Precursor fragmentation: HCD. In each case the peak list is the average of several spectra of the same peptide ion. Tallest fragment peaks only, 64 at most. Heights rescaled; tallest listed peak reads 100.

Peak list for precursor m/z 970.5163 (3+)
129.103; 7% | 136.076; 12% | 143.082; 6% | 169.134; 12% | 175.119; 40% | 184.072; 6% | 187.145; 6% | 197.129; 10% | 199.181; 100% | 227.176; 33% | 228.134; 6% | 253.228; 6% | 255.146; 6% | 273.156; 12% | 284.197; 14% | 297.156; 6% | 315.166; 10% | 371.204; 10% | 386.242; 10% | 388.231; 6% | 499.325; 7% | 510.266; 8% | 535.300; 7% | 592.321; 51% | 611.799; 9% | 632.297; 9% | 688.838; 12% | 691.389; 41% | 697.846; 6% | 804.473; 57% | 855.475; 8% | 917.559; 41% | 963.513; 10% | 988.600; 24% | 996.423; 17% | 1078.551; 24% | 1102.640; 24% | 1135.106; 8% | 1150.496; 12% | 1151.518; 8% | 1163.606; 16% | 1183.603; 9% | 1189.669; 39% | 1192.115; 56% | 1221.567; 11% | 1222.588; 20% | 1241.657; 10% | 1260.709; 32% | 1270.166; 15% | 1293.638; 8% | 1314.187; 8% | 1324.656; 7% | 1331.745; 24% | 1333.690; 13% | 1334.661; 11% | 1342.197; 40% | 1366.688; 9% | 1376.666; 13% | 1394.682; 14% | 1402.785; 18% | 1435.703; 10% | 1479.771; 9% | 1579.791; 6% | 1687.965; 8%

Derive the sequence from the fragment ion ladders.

A neutral mass of 2908.527 Da follows from the precursor at m/z 970.5163 with charge 3+.

Stepping through the y ions from the C-terminus, beginning from water plus a proton (19.018):
y1 175.119: +156.101 = R
y3 388.231: +213.112 = possibly G + R, or N + V
y4 535.300: +147.069 = F
y5 592.321: +57.021 = G
y6 691.389: +99.068 = V
y7 804.473: +113.084 = L/I
y8 917.559: +113.086 = L/I
y9 988.600: +71.041 = A
y10 1102.640: +114.040 = N
y11 1189.669: +87.029 = S
y12 1260.709: +71.040 = A
y13 1331.745: +71.036 = A
y14 1402.785: +71.040 = A
y? 1687.965: +285.180 = a gap of unknown composition
Remainder from the last y ion to MH+: 1221.57 = a gap of unknown composition

The b ladder begins at 1.007 (a proton) and is read from the N-terminus:
b2 227.176: +226.169 = a mass that would fit L/I + L/I
b3 284.197: +57.021 = G
b? 1222.588: +938.391 = a gap of unknown composition
b? 1293.638: +71.050 = A
b? 1394.682: +101.044 = T

Given the precursor mass, the b ion at 1394.682 and the y ion at 1402.785 break bonds that are 113.07 apart: L/I

These singly charged ions give only part of the sequence: <gap 226.169>G<gap 938.391>ATLAAASNALLVGF<gap 213.112>R. I and L are not distinguished.

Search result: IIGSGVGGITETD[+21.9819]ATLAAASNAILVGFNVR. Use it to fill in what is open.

The gap of 226.169 is II, calculated 226.168.
The gap of 938.391 is SGVGGITETD[+21.9819], calculated 938.396.
The gap of 213.112 is NV, calculated 213.111.
Whole peptide: calculated 2908.527 Da, measured 2908.527.

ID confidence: confident
Annotation:
| m/z | ion |
|---|---|
| 175.119 | y1 |
| 388.231 | y3 |
| 535.300 | y4 |
| 592.321 | y5 |
| 691.389 | y6 |
| 804.473 | y7 |
| 917.559 | y8 |
| 988.600 | y9 |
| 1102.640 | y10 |
| 1189.669 | y11 |
| 1260.709 | y12 |
| 1331.745 | y13 |
| 1402.785 | y14 |
| 1687.965 | y17 |
| 963.513 | y19(2+) |
| 1078.551 | y21(2+) |
| 1135.106 | y22(2+) |
| 1163.606 | y23(2+) |
| 1192.115 | y24(2+) |
| 1241.657 | y25(2+) |
| 1270.166 | y26(2+) |
| 1342.197 | y28(2+) |
| 227.176 | b2 |
| 284.197 | b3 |
| 1222.588 | b13 |
| 1293.638 | b14 |
| 1394.682 | b15 |
| 371.204 | y3-17 |
| 1183.603 | y24-17(2+) |
| 1376.666 | b15-18 |
| 199.181 | a2 |
| 1366.688 | a15 |
| 143.082 | internal AA |
| 228.134 | internal GGI |
| 315.166 | internal IGSG |